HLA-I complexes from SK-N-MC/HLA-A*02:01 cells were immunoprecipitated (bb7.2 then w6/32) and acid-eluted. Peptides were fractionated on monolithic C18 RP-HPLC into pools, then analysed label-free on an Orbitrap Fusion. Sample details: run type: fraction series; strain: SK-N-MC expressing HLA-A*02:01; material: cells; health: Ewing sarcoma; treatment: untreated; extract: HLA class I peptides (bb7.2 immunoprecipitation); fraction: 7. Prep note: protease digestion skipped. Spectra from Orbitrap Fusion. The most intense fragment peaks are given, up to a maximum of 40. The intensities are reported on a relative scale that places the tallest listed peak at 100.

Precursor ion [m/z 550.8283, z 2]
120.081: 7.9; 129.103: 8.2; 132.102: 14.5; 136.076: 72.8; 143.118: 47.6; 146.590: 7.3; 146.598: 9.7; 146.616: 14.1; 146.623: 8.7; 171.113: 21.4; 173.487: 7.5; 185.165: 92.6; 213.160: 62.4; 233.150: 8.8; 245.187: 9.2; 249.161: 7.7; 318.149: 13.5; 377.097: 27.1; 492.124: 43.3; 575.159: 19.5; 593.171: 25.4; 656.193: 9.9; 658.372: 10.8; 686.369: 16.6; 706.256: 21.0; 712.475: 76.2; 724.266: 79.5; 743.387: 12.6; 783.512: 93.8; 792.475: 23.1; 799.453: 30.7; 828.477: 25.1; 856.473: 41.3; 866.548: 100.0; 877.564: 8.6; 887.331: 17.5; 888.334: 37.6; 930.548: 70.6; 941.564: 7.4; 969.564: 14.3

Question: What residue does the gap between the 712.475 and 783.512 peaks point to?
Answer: The spacing of 71.037 matches alanine (A), whose residue mass is 71.037.

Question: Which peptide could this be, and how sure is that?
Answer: AVM(ox)APRTLLL
How sure: 0.99
Other possibilities: none in contention

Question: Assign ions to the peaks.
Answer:
y1: 132.102
a2: 143.118
b2: 171.113
y2: 245.187
b3: 318.149
y6: 712.475
b7: 743.387
y7: 783.512
b8-CH4SO: 792.475
a8: 828.477
b8: 856.473
y8-CH4SO: 866.548
y8: 930.548
a9: 941.564
b9: 969.564

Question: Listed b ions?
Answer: b2, b3, b7, b8 and b9.

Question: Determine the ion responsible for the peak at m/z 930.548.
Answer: m/z 930.548 is assigned as y8, that is, the last 8 residues (MAPRTLLL), charge 1+.

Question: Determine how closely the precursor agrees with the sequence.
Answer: The m/z calculates to 550.8285, so the error is -0.3 ppm.

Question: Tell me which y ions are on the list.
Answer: y1, y2, y6, y7 and y8.